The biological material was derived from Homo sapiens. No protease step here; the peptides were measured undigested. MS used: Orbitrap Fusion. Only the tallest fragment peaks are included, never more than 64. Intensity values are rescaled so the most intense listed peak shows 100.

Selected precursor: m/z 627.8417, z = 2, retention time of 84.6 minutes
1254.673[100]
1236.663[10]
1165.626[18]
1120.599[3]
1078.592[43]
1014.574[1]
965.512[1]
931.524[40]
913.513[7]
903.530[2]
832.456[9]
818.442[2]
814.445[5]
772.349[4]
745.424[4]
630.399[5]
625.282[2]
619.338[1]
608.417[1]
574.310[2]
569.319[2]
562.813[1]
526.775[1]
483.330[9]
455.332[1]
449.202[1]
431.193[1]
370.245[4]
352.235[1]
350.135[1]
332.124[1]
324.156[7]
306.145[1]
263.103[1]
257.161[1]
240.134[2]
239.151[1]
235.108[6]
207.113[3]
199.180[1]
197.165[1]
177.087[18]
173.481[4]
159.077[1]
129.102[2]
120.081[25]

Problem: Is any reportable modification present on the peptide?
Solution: None to report.

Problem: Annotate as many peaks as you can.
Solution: 177.087 = y2, 324.156 = y3, 625.282 = y6, 772.349 = y7, 257.161 = b2, 370.245 = b3, 483.330 = b4, 630.399 = b5, 745.424 = b6, 832.456 = b7, 931.524 = b8, 1078.592 = b9, 1165.626 = b10, 159.077 = y2-H2O, 306.145 = y3-H2O, 239.151 = b2-H2O, 240.134 = b2-NH3, 352.235 = b3-H2O, 814.445 = b7-H2O, 913.513 = b8-H2O, 574.310 = b10-H2O 2+, 455.332 = a4, 903.530 = a8, 1254.673 = precursor, 207.113 = internal FS-CO, 235.108 = internal FS, 263.103 = internal FD, 332.124 = internal FDS-H2O, 350.135 = internal FDS, 449.202 = internal FDSV, 120.081 = imm. F

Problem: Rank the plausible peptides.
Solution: KQLIFDSVFSA (99%)